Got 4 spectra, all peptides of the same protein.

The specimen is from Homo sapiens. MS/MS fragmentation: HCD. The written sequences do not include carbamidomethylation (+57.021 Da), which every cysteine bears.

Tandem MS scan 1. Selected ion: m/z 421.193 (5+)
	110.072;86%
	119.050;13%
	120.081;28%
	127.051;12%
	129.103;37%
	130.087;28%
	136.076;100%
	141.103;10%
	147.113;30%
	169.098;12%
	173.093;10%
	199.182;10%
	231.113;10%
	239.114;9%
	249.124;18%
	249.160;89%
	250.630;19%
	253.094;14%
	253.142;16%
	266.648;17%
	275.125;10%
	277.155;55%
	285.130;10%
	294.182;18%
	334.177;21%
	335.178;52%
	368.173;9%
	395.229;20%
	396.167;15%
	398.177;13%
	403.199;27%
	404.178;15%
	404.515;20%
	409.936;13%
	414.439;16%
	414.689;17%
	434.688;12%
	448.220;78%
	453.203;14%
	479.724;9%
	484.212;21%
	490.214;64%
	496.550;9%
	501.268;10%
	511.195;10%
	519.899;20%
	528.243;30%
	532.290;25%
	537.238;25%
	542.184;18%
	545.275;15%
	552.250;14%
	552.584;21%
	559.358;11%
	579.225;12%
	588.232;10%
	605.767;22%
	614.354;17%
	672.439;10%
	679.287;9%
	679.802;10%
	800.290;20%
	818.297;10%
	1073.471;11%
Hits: {"YLGNPAEFHDSSDHHTFK": 0.99}
What each peak is:
110.072	H immonium
120.081	F immonium
129.103	y1-H2O
130.087	y1-NH3
136.076	Y immonium
141.103	internal-PA-CO
147.113	y1
169.098	internal-PA
231.113	internal-TF-H2O
239.114	internal-HT
249.124	internal-TF
249.160	a2
253.094	internal-HD
266.648	y4^2
275.125	internal-HH
277.155	b2
294.182	y2
334.177	b3
335.178	y5^2
395.229	y3
404.178	y10^3
404.515	y10^3 13C
448.220	b4
453.203	y11^3
479.724	y8^2
519.899	y13^3
528.243	b5-NH3
532.290	y4
537.238	y9^2
545.275	b5
552.250	y14^3
552.584	y14^3 13C
605.767	y10^2
1073.471	y9

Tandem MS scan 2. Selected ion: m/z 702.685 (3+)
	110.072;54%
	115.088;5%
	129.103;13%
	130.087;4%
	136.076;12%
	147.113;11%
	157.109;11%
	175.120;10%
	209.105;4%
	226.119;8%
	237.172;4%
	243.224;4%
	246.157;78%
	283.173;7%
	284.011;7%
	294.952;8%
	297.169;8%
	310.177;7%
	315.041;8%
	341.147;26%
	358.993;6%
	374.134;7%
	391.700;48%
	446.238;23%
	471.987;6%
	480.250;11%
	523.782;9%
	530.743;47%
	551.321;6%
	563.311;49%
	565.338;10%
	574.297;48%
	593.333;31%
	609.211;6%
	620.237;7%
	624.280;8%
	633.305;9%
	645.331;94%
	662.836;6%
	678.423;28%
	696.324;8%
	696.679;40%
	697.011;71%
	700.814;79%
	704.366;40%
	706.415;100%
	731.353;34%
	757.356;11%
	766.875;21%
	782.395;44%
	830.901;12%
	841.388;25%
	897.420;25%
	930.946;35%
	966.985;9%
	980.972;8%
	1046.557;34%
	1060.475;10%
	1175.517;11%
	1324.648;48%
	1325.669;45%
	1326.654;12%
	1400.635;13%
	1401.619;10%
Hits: {"RHWILPQDYDHAQAEAR": 0.99}
What each peak is:
110.072	H immonium
136.076	Y immonium
157.109	y1-H2O
175.120	y1
209.105	internal-HA
226.119	internal-PQ
246.157	y2
297.169	b4^2
341.147	internal-PQD
391.700	y7^2
446.238	y4
480.250	b3
523.782	b8^2
530.743	y9^2
565.338	a4
574.297	y5
593.333	b4
645.331	y6
662.836	b10^2
678.423	a5
696.679	precursor-H2O^3
697.011	precursor-NH3^3
700.814	y12^2
706.415	b5
731.353	b11^2
757.356	y13^2
766.875	b12^2
782.395	y7
830.901	b13^2
897.420	y8
930.946	b15^2
1046.557	b8
1060.475	y9
1175.517	y10
1324.648	b10
1400.635	y12

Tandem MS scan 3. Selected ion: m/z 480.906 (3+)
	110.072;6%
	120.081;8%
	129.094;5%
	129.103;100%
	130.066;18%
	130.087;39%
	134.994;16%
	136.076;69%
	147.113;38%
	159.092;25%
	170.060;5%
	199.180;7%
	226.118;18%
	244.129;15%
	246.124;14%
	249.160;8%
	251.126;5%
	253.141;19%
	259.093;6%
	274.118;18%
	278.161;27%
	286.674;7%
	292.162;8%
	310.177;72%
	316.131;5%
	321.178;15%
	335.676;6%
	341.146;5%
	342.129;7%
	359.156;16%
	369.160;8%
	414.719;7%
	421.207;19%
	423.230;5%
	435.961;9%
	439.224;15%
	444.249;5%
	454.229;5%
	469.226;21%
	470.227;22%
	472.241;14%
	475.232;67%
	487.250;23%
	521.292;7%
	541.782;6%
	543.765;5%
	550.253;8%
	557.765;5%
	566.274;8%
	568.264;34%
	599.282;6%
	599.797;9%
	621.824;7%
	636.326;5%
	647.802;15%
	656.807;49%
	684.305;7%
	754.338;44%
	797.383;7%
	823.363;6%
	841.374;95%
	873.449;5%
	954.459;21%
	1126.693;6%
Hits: {"KDDKISWEEYK": 0.99}
What each peak is:
129.103	y1-H2O
130.087	y1-NH3
136.076	Y immonium
147.113	y1
159.092	W immonium
226.118	b2-H2O
244.129	b2
246.124	internal-SW-CO
259.093	internal-EE
274.118	internal-SW
292.162	b5-NH3^2
310.177	y2
316.131	internal-WE
335.676	b6-NH3^2
341.146	b3-H2O
342.129	b3-NH3
359.156	b3
369.160	y5-NH3^2
421.207	y3-H2O
439.224	y3
444.249	internal-DKIS
470.227	b4-NH3
472.241	internal-DDKI
475.232	precursor-NH3^3
487.250	b4
541.782	y8^2
550.253	y4-H2O
566.274	b9^2
568.264	y4
647.802	b10^2
656.807	y10^2
754.338	y5
823.363	y6-H2O
841.374	y6
873.449	b7
954.459	y7

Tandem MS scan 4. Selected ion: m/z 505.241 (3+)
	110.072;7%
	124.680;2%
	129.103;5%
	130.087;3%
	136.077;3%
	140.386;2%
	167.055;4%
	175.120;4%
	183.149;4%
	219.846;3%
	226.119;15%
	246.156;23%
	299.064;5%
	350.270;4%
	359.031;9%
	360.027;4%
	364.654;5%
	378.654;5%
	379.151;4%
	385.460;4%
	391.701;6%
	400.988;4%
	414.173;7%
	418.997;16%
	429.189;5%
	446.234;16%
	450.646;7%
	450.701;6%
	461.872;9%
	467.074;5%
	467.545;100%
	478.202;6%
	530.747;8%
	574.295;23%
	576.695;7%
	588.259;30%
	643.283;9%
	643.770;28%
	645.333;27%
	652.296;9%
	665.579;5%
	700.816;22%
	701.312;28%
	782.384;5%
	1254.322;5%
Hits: {"LPQDYDHAQAEAR": 0.99}
What each peak is:
110.072	H immonium
136.077	Y immonium
175.120	y1
183.149	a2
226.119	internal-PQ
246.156	y2
391.701	y7^2
446.234	y4
467.545	y12^3
530.747	y9^2
574.295	y5
588.259	y10^2
643.283	y11-H2O^2
643.770	y11-NH3^2
645.333	y6
652.296	y11^2
700.816	y12^2
701.312	y12^2 13C
782.384	y7

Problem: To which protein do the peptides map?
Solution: Reticulocalbin-1 (RCN1, Q15293).

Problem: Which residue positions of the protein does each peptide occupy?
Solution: KDDKISWEEYK (131-141), YLGNPAEFHDSSDHHTFK (148-165), RHWILPQDYDHAQAEAR (270-286), LPQDYDHAQAEAR (274-286).

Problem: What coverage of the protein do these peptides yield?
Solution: 14% (46 of 331 residues).